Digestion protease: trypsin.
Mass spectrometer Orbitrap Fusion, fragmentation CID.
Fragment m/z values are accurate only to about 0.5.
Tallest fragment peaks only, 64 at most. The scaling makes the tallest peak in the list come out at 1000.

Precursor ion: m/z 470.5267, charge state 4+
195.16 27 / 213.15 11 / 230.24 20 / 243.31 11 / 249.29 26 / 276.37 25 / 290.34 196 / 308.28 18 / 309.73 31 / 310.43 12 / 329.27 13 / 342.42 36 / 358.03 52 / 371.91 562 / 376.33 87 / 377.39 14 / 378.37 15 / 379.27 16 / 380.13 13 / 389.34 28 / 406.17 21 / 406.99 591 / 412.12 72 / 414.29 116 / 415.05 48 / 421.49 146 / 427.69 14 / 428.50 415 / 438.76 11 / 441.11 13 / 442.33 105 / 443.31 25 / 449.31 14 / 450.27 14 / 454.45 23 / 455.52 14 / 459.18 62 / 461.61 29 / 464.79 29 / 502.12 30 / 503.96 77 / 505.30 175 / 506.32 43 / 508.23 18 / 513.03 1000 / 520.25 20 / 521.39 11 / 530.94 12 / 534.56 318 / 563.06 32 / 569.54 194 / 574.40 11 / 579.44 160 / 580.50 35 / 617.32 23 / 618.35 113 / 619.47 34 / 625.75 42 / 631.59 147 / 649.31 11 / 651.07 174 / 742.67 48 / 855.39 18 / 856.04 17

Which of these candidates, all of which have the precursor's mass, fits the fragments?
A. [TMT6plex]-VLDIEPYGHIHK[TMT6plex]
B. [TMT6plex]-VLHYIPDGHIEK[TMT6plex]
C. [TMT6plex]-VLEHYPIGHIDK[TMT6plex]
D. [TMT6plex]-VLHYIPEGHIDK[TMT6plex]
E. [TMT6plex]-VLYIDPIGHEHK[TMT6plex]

Choice B ([TMT6plex]-VLHYIPDGHIEK[TMT6plex]).

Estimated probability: 99%
Peak annotations: y1 = 376.33, y2 = 505.30, y3 = 618.35, y5^2+ = 406.99, y7^2+ = 513.03, y8^2+ = 569.54, y9^2+ = 651.07, b2 = 442.33, b3 = 579.44, b3^2+ = 290.34, b4^2+ = 371.91, b5^2+ = 428.50, b7^2+ = 534.56, b8^2+ = 563.06, b9^2+ = 631.59, b9^3+ = 421.49, a2 = 414.29, y1 isotope = 377.39, b2 isotope = 443.31, y2 isotope = 506.32, b3 isotope = 580.50, y3 isotope = 619.47